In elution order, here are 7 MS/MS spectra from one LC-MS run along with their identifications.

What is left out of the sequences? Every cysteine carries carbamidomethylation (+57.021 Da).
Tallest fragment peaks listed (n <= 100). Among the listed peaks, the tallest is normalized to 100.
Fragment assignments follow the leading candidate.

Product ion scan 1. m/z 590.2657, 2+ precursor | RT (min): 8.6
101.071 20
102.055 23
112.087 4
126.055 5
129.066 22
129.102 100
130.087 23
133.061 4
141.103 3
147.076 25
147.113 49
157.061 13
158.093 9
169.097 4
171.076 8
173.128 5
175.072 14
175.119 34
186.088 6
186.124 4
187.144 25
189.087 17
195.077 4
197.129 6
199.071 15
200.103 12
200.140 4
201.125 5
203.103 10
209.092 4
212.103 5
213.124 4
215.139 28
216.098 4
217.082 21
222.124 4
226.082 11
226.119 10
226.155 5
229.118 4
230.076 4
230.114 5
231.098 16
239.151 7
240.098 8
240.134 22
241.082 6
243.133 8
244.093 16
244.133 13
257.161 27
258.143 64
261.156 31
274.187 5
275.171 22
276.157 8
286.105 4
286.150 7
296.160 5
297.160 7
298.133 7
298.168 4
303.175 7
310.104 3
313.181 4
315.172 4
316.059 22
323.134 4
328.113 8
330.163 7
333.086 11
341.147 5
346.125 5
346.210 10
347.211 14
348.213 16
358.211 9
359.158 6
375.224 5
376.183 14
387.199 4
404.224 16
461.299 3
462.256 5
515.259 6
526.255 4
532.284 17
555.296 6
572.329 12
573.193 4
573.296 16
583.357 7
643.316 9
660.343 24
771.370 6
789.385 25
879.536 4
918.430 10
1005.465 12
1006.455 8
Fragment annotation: y1 (175.119), y2 (303.175), y3 (404.224), y4 (532.284), y5 (660.343), y6 (789.385), y7 (918.430), y8 (1005.465), b2 (175.072), y1-NH3 (158.093), y2-NH3 (286.150), y3-NH3 (387.199), y4-NH3 (515.259), y5-NH3 (643.316), y6-H2O (771.370), b2-H2O (157.061), b3-H2O (244.093), a2 (147.076), int SEE-H2O (328.113), int SEE (346.125), imm. Q (101.071), imm. E (102.055), imm. R-NH3 (112.087)
Likeliest peptide: SSSEEQQTQR 99%
Chemical formula: C44H74N16O22; Monoisotopic mass: 1178.5164 Da; Share of listed intensity explained: 26%; Residues the ladder does not order: none

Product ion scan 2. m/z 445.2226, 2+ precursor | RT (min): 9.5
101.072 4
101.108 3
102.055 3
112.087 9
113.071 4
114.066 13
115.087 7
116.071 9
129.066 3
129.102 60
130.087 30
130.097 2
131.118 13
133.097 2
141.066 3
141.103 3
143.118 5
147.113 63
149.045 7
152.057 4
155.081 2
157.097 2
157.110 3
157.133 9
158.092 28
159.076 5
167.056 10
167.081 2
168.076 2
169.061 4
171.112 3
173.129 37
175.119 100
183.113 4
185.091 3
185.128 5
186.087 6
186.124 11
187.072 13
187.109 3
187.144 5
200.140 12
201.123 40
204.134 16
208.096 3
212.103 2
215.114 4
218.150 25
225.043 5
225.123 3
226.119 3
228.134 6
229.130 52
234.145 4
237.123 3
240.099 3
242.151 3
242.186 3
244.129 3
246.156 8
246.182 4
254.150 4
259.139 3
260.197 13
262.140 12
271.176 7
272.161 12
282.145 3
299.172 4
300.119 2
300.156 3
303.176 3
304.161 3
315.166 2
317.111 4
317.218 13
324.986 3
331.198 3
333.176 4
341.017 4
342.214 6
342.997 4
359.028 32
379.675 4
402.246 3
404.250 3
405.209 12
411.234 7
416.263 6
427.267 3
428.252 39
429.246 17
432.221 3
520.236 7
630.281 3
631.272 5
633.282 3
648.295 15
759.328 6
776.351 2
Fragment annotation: y1 (175.119), y2 (304.161), y3 (405.209), y4 (520.236), y5 (648.295), y6 (776.351), b2 (242.151), y1-H2O (157.110), y1-NH3 (158.092), y5-H2O (630.281), y5-NH3 (631.272), y6-NH3 (759.328), y6-H2O^2 (379.675), b2-NH3 (225.123), a3 (342.214), imm. Q (101.072), imm. E (102.055), imm. R-NH3 (112.087)
Likeliest peptide: LQQDTER 99%
Chemical formula: C35H60N12O15; Monoisotopic mass: 888.4301 Da; Share of listed intensity explained: 22%; Residues the ladder does not order: none

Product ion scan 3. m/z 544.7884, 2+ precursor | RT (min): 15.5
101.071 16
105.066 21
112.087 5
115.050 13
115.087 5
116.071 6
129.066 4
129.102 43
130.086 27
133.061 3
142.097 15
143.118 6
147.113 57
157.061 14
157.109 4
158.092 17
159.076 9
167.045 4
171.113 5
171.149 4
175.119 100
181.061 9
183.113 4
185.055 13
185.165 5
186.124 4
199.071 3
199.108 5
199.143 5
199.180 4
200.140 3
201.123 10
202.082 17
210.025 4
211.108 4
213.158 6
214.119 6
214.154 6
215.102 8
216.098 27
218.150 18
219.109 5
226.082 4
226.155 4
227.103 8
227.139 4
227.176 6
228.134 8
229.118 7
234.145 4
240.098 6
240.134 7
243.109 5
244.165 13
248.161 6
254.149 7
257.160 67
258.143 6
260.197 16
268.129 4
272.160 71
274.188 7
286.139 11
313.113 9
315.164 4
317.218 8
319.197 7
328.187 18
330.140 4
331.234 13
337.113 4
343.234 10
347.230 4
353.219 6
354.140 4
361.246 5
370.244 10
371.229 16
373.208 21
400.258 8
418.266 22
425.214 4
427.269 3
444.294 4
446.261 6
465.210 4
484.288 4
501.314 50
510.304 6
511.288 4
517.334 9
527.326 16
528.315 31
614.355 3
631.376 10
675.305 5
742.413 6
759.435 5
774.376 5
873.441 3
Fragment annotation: y1 (147.113), y2 (260.197), y3 (361.246), y4 (418.266), y5 (517.334), y6 (631.376), y7 (759.435), b2 (202.082), b3 (330.140), y1-H2O (129.102), y1-NH3 (130.086), y3-H2O (343.234), y4-H2O (400.258), y6-NH3 (614.355), y7-NH3 (742.413), b2-NH3 (185.055), b3-NH3 (313.113), imm. Q (101.071)
Likeliest peptide: SNQQNVGTIK 99%
Chemical formula: C44H77N15O17; Monoisotopic mass: 1087.5622 Da; Share of listed intensity explained: 24%; Residues the ladder does not order: S1-N2

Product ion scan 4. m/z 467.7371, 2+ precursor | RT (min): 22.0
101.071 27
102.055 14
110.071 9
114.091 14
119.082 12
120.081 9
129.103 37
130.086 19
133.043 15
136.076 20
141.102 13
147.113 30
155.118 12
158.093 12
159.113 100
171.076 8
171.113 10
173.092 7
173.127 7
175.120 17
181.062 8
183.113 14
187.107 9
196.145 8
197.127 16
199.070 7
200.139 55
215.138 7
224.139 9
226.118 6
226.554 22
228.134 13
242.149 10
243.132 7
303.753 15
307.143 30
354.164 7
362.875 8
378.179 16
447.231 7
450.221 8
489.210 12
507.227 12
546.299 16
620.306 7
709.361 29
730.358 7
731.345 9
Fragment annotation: y1 (147.113), y2 (307.143), y3 (378.179), y4 (507.227), y5 (620.306), b2 (187.107), y1-H2O (129.103), y1-NH3 (130.086), y4-H2O (489.210), y6-H2O (730.358), y6-NH3 (731.345), a2 (159.113), imm. Q (101.071), imm. E (102.055), imm. C(cam) (133.043)
Likeliest peptide: SVQLEACK 99%
Chemical formula: C38H67N11O14S; Monoisotopic mass: 933.4590 Da; Share of listed intensity explained: 45%; Residues the ladder does not order: S1-V2

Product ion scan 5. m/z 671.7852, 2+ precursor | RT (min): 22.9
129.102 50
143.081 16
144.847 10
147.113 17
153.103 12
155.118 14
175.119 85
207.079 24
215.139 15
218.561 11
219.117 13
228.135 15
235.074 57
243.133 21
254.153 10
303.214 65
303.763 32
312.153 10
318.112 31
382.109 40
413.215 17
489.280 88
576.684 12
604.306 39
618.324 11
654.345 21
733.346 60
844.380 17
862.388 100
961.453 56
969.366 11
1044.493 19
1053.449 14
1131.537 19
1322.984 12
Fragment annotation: y1 (175.119), y2 (303.214), y4 (489.280), y5 (604.306), y6 (733.346), y7 (862.388), y8 (961.453), b2 (235.074), b3 (382.109), y7-H2O (844.380), y9-CH4SO (1044.493), b3-CH4SO (318.112), a2 (207.079)
Likeliest peptide: M(ox)SM(ox)VEEDGEKR 99%
Chemical formula: C51H87N15O23S2; Monoisotopic mass: 1341.5541 Da; Share of listed intensity explained: 65%; Residues the ladder does not order: M1-S2, G8-E9

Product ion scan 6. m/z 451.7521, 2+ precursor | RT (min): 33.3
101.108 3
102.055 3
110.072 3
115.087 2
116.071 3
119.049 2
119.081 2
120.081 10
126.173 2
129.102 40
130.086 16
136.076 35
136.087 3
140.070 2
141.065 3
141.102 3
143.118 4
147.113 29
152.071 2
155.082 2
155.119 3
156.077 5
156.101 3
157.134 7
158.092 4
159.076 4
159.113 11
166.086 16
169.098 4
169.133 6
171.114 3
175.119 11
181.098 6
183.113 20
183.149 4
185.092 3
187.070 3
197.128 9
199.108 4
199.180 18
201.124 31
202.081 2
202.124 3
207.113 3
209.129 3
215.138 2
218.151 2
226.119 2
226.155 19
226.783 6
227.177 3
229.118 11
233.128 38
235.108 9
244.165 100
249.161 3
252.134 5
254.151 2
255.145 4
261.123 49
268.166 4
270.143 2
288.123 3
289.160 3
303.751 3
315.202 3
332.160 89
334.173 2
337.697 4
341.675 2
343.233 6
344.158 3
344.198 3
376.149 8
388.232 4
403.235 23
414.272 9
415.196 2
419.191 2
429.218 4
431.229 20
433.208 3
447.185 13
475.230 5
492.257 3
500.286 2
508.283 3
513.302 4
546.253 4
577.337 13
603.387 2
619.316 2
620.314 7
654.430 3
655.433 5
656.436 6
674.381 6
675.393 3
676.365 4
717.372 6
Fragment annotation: y1 (147.113), y2 (244.165), y3 (343.233), y4 (414.272), y5 (577.337), y6 (674.381), y6^2 (337.697), b2 (229.118), y1-H2O (129.102), y1-NH3 (130.086), y2-H2O (226.155), a2 (201.124), int AVP (268.166), int PYA (332.160), int DPY (376.149), int PYAV (431.229), int DPYA (447.185), imm. K (101.108), imm. Y (136.076)
Likeliest peptide: IDPYAVPK 99%
Chemical formula: C43H67N9O12; Monoisotopic mass: 901.4909 Da; Share of listed intensity explained: 51%; Residues the ladder does not order: I1-D2

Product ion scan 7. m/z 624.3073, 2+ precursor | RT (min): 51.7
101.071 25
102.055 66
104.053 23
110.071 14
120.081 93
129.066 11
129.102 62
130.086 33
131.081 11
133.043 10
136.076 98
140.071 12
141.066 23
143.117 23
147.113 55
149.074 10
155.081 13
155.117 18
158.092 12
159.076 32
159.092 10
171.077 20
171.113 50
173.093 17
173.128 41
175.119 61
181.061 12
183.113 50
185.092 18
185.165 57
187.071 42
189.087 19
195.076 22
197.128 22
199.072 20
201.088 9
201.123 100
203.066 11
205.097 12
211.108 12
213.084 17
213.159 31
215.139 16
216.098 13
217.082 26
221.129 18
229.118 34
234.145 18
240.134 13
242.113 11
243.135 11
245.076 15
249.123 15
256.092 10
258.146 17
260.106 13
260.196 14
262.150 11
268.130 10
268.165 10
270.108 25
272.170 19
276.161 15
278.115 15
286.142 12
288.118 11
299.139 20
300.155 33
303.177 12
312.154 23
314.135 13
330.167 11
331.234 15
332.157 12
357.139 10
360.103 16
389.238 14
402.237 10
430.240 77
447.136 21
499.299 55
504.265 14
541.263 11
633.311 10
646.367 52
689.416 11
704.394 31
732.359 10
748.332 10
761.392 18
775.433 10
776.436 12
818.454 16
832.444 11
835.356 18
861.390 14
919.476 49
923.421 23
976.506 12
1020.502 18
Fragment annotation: y1 (147.113), y3 (389.238), y4 (504.265), y5 (633.311), y6 (748.332), y7 (835.356), b2 (171.113), b3 (300.155), y1-H2O (129.102), y1-NH3 (130.086), y2-H2O (258.146), a2 (143.117), imm. E (102.055)
Likeliest peptide: IGELSDEDLEK 90%
Chemical formula: C52H86N12O23; Monoisotopic mass: 1246.5929 Da; Share of listed intensity explained: 17%; Residues the ladder does not order: I1-G2, L9-E10
Likely also present: EVTGTDFPVAGR/2 at m/z 624.81, with y1 (175.119), b2 (229.118), y3 (303.177), b3 (330.167), y5 (499.299), y6 (646.367), y7 (761.392), y10 (1020.502)

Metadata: Sample species: Drosophila melanogaster. The study asks how Drosophila Neuroligin 2 (DNlg2) controls F-actin assembly at the neuromuscular junction. Mass spectrometry was used to find DNlg2-interacting proteins. One experiment used GFP-Trap pull-down of EGFP-tagged DNlg2 against a GFP-only control. The other used GST pull-downs of the extracellular and intracellular DNlg2 fragments incubated with adult fly head lysate. Experimental condition: extract: affinity pull-down. Proteolysis was carried out with trypsin. The spectra come from Q Exactive, and fragmentation was by HCD.